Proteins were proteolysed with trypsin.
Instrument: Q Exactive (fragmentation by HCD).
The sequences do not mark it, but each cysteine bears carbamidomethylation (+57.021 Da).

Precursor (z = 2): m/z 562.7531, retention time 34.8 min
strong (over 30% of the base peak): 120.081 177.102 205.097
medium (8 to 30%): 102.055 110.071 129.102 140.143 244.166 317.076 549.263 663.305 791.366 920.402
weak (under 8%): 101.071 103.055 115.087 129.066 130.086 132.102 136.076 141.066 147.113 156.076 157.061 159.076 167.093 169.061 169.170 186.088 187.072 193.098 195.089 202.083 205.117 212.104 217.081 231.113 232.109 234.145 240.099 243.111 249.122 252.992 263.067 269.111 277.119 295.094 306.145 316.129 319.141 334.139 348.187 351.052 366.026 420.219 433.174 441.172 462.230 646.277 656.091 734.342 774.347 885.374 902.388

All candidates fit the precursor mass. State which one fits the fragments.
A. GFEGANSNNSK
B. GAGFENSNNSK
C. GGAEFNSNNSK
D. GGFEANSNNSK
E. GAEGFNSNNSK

A; GFEGANSNNSK.

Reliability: 0.99
Explained peaks: 101.071 [internal-GA-CO]; 102.055 [imm(E)]; 120.081 [imm(F)]; 129.066 [internal-GA]; 129.102 [y1-H2O+]; 130.086 [y1-NH3+]; 147.113 [y1+]; 159.076 [internal-EG-CO]; 169.061 [internal-EG-H2O]; 177.102 [a2+]; 186.088 [internal-AN]; 187.072 [internal-EG]; 202.083 [internal-NS]; 205.097 [b2+]; 234.145 [y2+]; 243.111 [internal-GAN]; 249.122 [internal-FE-CO]; 277.119 [internal-FE]; 306.145 [a3+]; 316.129 [b3-H2O+]; 334.139 [b3+]; 348.187 [y3+]; 462.230 [y4+]; 549.263 [y5+]; 646.277 [y6-NH3+]; 663.305 [y6+]; 734.342 [y7+]; 791.366 [y8+]; 902.388 [y9-H2O+]; 920.402 [y9+]